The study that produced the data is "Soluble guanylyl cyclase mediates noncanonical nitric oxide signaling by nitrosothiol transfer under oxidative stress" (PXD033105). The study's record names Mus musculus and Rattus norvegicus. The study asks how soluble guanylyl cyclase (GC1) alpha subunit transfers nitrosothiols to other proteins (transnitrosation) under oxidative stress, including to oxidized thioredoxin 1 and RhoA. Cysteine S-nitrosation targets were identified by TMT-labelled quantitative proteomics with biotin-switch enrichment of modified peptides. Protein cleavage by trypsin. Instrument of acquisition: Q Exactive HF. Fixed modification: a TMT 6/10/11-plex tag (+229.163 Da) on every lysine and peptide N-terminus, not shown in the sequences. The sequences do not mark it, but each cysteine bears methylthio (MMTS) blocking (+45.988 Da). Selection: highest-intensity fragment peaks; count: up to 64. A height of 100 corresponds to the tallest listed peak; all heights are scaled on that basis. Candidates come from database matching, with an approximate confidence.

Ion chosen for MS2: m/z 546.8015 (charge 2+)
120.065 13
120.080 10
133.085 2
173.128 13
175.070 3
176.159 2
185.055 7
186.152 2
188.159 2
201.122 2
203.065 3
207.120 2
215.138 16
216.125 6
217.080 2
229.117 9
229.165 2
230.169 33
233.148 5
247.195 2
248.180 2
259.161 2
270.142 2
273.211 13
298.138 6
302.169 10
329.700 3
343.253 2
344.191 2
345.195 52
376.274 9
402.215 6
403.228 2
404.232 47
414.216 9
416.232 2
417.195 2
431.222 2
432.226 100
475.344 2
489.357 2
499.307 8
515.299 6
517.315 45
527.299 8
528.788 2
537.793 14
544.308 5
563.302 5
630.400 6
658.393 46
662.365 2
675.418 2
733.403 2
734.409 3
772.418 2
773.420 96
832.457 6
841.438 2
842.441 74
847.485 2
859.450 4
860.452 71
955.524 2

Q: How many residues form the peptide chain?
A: The peptide has 8 residues.

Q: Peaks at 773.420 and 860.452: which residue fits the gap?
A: Subtraction gives 87.032, which matches the residue mass of serine (S) (87.032).

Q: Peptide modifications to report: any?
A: No modification to report.

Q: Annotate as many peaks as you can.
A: 120.065 -> y1 +T | 233.148 -> y2 +L | 345.195 -> b1 +D | 432.226 -> b2 +S | 658.393 -> b4 +LI | 773.420 -> b5 +D | 860.452 -> b6 +S | 215.138 -> y2-18 | 302.169 -> y3-18 | 417.195 -> y4-18 | 414.216 -> b2-18 | 527.299 -> b3-18 | 842.441 -> b6-18 | 955.524 -> b7-18 | 404.232 -> a2 | 517.315 -> a3 | 630.400 -> a4 | 832.457 -> a6 | 537.793 -> p-18(2+) | 173.128 -> int. SL-28 | 175.070 -> int. DS-28 | 185.055 -> int. DS-18 | 201.122 -> int. SL | 203.065 -> int. DS | 229.117 -> int. ID | 230.169 -> intact tag

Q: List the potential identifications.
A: DSLIDSLT
Match probability: 99%
Other candidates: none

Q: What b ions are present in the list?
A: b1, b2, b4, b5 and b6.